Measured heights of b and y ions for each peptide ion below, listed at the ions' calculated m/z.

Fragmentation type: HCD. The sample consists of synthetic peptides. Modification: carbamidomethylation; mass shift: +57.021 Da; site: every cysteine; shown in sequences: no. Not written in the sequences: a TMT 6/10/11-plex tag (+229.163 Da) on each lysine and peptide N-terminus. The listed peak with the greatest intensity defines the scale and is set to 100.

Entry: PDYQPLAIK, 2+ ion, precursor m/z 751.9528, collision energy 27
376.276 [51](y1) 442.250 [100](b2) 489.360 [25](y2) 560.397 [19](y3) 605.313 [24](b3)
733.372 [87](b4) 770.534 [98](y5) 898.592 [12](y6) 943.509 [12](b6) 1014.546 [19](b7)
1061.656 [48](y7) 1127.630 [18](b8) 1176.683 [4](y8)

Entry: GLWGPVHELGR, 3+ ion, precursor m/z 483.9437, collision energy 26
306.167 [91](y5^2) 345.224 [18](y3) 400.276 [9](b2) 404.227 [27](y7^2) 432.738 [18](y8^2)
474.267 [55](y4) 488.782 [27](b7^2) 553.303 [18](b8^2) 586.355 [18](b3) 611.326 [82](y5)
643.377 [100](b4) 710.394 [18](y6) 839.498 [45](b6)

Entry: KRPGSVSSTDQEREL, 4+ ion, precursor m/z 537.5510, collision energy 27
132.102 [3](y1) 328.883 [2](b5^3) 337.677 [5](y5^2) 361.906 [4](b6^3) 390.917 [14](b7^3)
395.190 [6](y6^2) 417.246 [13](y3) 419.927 [23](b8^3) 445.714 [4](y7^2) 453.610 [32](b9^3)
489.230 [2](y8^2) 491.952 [100](b10^3) 534.639 [25](b11^3) 542.356 [8](b6^2) 546.288 [29](y4)
577.653 [7](b12^3) 585.872 [14](b7^2) 629.388 [23](b8^2) 629.686 [3](b13^3) 672.701 [12](b14^3)
674.347 [33](y5) 679.911 [13](b9^2) 737.425 [18](b10^2) 789.374 [25](y6) 890.421 [5](y7)
977.453 [3](y8)

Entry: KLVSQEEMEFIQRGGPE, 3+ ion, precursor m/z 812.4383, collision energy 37
148.060 [4](y1) 245.113 [53](y2) 294.218 [57](b1^2) 302.135 [9](y3) 350.760 [83](b2^2)
359.156 [4](y4) 400.294 [77](b3^2) 443.810 [41](b4^2) 507.839 [48](b5^2) 515.257 [17](y5)
572.361 [73](b6^2) 587.428 [31](b1) 636.882 [100](b7^2) 643.316 [22](y6) 700.512 [15](b2)
702.402 [30](b8^2) 756.400 [25](y7) 766.923 [50](b9^2) 799.581 [11](b3) 840.458 [14](b10^2)
886.613 [7](b4) 897.000 [4](b11^2) 903.468 [35](y8) 961.029 [2](b12^2) 1014.671 [3](b5)
1032.511 [24](y9) 1096.101 [2](b15^2) 1143.714 [5](b6) 1163.551 [24](y10) 1272.756 [4](b7)
1292.594 [13](y11) 1421.637 [7](y12) 1549.695 [2](y13) 1636.727 [5](y14) 1735.796 [1](y15)

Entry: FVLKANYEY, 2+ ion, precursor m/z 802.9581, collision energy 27
377.239 [18](b1) 473.828 [19](b4^2) 476.307 [14](b2) 509.347 [9](b5^2) 566.368 [34](b6^2)
589.391 [12](b3) 647.900 [32](b7^2) 712.421 [100](b8^2) 946.649 [4](b4) 1016.525 [14](y6)
1017.686 [4](b5) 1129.609 [19](y7) 1131.729 [4](b6) 1228.677 [21](y8)

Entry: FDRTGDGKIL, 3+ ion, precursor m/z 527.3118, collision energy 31
132.102 [2](y1) 245.186 [3](y2) 324.687 [8](b3^2) 375.211 [2](b4^2) 377.239 [2](b1)
403.722 [2](b5^2) 461.235 [100](b6^2) 489.746 [2](b7^2) 492.266 [9](b2) 544.835 [20](y8^2)
602.348 [3](y9^2) 659.465 [44](y4) 774.492 [2](y5) 831.514 [2](y6) 932.561 [3](y7)

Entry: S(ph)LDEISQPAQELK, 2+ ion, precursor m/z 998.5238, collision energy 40
376.276 [100](y1) 397.169 [25](b1) 457.779 [1](y6^2) 489.360 [66](y2) 510.253 [1](b2)
618.402 [31](y3) 625.280 [16](b3) 746.461 [21](y4) 754.322 [15](b4) 817.498 [10](y5)
867.406 [6](b5) 914.551 [78](y6) 1042.609 [4](y7) 1129.641 [14](y8) 1242.725 [4](y9)
1371.768 [3](y10) 1486.795 [2](y11)

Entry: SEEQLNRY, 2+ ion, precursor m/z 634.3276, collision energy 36
182.081 [9](y1) 317.202 [15](b1) 338.182 [7](y2) 446.245 [30](b2) 452.225 [6](y3)
543.791 [43](b7^2) 565.309 [8](y4) 575.287 [64](b3) 693.368 [27](y5) 703.346 [100](b4)
816.430 [51](b5) 822.410 [27](y6) 930.473 [41](b6) 951.453 [17](y7)

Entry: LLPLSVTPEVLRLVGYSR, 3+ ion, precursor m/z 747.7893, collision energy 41
175.119 [42](y1) 262.151 [7](y2) 343.254 [100](b1) 456.338 [82](b2) 482.236 [10](y4)
531.825 [15](y9^2) 553.391 [6](b3) 581.304 [7](y5) 644.872 [9](y11^2) 666.475 [14](b4)
694.388 [14](y6) 695.396 [8](y12^2) 753.507 [25](b5) 788.446 [8](y14^2) 844.988 [8](y15^2)
852.576 [8](b6) 893.515 [51](y16^2) 950.057 [12](y17^2) 953.623 [7](b7) 1288.737 [6](y11)

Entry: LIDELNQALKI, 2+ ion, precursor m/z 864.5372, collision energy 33
343.254 [61](b1) 456.338 [36](b2) 489.360 [43](y2) 571.365 [74](b3) 602.444 [28](y3)
700.408 [37](b4) 798.990 [100](b10^2) 813.492 [21](b5) 915.582 [20](y6) 927.535 [15](b6)
1028.667 [17](y7) 1055.593 [18](b7) 1157.709 [37](y8) 1272.736 [25](y9) 1385.820 [16](y10)